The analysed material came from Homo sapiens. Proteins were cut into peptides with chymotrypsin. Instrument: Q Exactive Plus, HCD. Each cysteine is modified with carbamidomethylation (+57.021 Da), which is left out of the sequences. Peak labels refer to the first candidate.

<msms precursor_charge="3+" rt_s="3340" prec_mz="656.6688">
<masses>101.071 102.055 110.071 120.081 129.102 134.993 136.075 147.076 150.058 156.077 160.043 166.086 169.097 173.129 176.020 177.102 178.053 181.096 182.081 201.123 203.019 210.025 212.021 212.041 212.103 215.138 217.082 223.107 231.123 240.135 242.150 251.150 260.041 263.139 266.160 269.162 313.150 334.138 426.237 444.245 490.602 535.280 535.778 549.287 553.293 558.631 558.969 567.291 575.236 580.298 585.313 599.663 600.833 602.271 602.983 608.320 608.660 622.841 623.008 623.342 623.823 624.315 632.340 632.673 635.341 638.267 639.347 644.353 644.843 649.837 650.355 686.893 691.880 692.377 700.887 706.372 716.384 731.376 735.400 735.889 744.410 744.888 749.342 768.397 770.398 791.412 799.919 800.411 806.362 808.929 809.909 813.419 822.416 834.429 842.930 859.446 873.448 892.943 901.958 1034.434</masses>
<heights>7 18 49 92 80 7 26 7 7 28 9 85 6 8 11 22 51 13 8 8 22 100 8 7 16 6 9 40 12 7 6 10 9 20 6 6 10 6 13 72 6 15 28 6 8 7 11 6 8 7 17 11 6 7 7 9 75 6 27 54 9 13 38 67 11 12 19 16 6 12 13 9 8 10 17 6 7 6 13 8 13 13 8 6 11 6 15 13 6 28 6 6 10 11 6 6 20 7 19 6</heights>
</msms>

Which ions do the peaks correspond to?
166.086	y1
223.107	y2
266.160	b2
177.102	b3++
600.833	b10++
644.353	b11++
700.887	b12++
744.410	b13++
808.929	b14++
873.448	b15++
901.958	b16++
334.138	y3-H2O
635.341	b11-H2O++
691.880	b12-H2O++
692.377	b12-NH3++
735.400	b13-H2O++
735.889	b13-NH3++
799.919	b14-H2O++
800.411	b14-NH3++
102.055	Imm-E
110.071	Imm-H
120.081	Imm-F

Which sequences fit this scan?
KHSNIVRLHDSISEEGF - 99%

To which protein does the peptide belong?
Calcium/calmodulin-dependent protein kinase type II subunit beta (CAMK2B, Q13554), residues 69 to 85.